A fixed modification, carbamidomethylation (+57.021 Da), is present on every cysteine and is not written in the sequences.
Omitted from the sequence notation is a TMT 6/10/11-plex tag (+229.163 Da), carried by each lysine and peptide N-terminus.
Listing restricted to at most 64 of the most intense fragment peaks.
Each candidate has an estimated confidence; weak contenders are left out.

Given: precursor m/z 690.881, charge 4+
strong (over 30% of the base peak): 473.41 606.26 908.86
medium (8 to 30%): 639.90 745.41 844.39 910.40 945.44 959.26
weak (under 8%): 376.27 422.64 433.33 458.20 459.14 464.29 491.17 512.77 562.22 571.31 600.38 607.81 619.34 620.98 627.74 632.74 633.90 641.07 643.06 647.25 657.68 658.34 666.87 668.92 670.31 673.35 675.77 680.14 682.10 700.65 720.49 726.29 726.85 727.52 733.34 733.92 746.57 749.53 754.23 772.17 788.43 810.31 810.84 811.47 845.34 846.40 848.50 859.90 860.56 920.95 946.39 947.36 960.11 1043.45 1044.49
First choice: IDETGVTPVINQIELHPLMQQR (very high)
PTMs: only the fixed ones | Intensity explained: 70% | Bond coverage: 5 of 21 | Protein match: Methylglyoxal reductase DkgA (dkgA, Q8XBT6) | Protein positions: 149-170 | Protein's organism: Escherichia coli | Peptide ends: one end was not made by the enzyme | Order taken from the database: I1-G5, I10-R22
Peak assignments: 473.41 (b7++) | 606.26 (y15+++) | 639.90 (y16+++) | 658.34 (y5-NH3) | 745.41 (b5) | 746.57 (b5 isotope) | 810.31 (y13++) | 844.39 (b6) | 845.34 (b6 isotope) | 859.90 (y14++) | 908.86 (y15++) | 945.44 (b7) | 946.39 (b7 isotope) | 959.26 (y16++)

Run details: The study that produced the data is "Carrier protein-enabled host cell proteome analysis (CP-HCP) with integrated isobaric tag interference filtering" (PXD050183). Sample origin: Escherichia coli. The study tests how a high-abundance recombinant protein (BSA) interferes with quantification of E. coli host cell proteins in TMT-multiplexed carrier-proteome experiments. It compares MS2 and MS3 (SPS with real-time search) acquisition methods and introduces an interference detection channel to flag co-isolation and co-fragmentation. Sample details: strain: DH5-alpha; material: cell lysate digest; medium: LB broth. Protease: trypsin. The peptide ions were fragmented by CID; the mass spectrometer was Orbitrap Fusion. MS2 resolution: low (0.5 m/z tolerance).